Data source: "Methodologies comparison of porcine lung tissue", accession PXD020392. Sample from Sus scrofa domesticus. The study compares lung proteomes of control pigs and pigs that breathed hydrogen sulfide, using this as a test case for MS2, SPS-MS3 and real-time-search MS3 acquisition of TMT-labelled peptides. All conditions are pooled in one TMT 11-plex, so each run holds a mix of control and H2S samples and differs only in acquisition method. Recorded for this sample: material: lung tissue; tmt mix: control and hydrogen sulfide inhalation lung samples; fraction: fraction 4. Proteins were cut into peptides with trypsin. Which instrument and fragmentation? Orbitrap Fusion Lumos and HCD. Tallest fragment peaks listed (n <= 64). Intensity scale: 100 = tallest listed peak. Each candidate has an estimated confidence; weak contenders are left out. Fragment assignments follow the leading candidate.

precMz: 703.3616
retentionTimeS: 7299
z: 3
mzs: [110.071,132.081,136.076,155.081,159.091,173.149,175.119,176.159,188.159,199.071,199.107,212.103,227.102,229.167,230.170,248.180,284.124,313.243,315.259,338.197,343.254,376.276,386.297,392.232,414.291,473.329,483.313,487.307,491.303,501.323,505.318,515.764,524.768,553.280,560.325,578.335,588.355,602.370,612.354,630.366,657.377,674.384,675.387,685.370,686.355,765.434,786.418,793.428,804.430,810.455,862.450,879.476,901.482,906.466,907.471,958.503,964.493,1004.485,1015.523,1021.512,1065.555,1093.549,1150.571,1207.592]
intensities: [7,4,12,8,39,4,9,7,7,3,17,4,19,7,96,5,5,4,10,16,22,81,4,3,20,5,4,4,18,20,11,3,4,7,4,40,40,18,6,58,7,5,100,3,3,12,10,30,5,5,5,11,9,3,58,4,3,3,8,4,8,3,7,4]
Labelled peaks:
y1	376.276
y2	491.303
y3	578.335
y4	675.387
y4²⁺	338.197
y5	804.430
y6	901.482
y7	958.503
y8	1015.523
b1	343.254
b2	414.291
b3	501.323
b4	630.366
b5	793.428
b6	907.471
b7	1093.549
b8	1150.571
b9	1207.592
y3-H2O	560.325
y4-H2O	657.377
y5-H2O	786.418
b3-H2O	483.313
b4-H2O	612.354
a1	315.259
a2	386.297
a3	473.329
a4	602.370
a5	765.434
a6	879.476
a7	1065.555
internal GP	155.081
internal PE-CO	199.107
internal GGP	212.103
internal PE	227.102
internal GPE	284.124
Imm-Y	136.076
Imm-W	159.091
tag ion	230.170
Peptide call: [TMT6plex]-LASEYNWGGPEPSDK[TMT6plex] (99%)
Mods: a TMT 6/10/11-plex tag on the N-terminus and a TMT 6/10/11-plex tag on K15 | Formula: C89[13C]8H144N20[15N]2O30 | Monoisotopic mass: 2107.0628 Da | Precursor error: +0.1 ppm | Explained intensity: 83% | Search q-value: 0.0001 | Measured neutral mass: 2107.063 Da